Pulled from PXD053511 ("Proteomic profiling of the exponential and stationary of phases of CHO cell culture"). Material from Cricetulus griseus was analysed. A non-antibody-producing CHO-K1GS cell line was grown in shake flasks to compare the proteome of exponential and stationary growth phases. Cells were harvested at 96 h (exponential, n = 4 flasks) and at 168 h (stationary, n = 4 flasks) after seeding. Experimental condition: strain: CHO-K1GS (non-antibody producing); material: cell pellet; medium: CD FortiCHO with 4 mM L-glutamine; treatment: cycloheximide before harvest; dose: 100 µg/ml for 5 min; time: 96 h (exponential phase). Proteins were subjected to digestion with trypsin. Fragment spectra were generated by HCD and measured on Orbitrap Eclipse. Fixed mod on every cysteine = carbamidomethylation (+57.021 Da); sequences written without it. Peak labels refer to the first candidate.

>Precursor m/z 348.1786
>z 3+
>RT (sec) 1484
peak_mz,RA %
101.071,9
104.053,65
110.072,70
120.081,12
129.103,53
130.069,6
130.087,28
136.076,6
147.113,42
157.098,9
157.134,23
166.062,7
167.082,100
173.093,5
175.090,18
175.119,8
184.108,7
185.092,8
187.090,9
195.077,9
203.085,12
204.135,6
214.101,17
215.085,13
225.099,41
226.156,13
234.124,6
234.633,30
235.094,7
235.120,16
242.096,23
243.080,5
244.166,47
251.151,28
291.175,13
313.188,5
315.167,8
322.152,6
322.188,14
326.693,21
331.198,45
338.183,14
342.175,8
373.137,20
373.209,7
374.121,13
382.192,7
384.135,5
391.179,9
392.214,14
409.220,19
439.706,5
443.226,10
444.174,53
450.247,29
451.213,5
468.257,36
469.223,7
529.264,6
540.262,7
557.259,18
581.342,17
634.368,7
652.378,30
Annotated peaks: [(101.07, "a1"), (104.05, "M immonium"), (110.07, "H immonium"), (129.10, "y1-H2O"), (130.09, "y1-NH3"), (147.11, "y1"), (157.10, "y3-H2O 2+"), (167.08, "internal SP-H2O"), (175.09, "internal MA-CO"), (185.09, "internal SP"), (203.09, "internal MA"), (225.10, "internal HS"), (226.16, "y2-H2O"), (234.63, "y4 2+"), (242.10, "b2-H2O"), (243.08, "b2-NH3"), (244.17, "y2"), (251.15, "internal IH"), (291.18, "y5 2+"), (313.19, "y3-H2O"), (322.15, "internal HSP"), (322.19, "internal AIH"), (326.69, "y6 2+"), (331.20, "y3"), (338.18, "internal IHS"), (342.18, "precursor-H2O 3+"), (373.14, "b3-H2O"), (374.12, "b3-NH3"), (391.18, "b7-H2O 2+"), (392.21, "y7 2+"), (409.22, "internal AIHS"), (439.71, "b8-H2O 2+"), (444.17, "b4-H2O"), (450.25, "y4-H2O"), (468.26, "y4"), (557.26, "b5-H2O"), (581.34, "y5"), (634.37, "y6-H2O"), (652.38, "y6")]
Suggested sequence: QMMAIHSPK
Match probability: 0.99
Modifications: none
Precursor mass error: +3.8 ppm
Cleavages seen: 7 of 8
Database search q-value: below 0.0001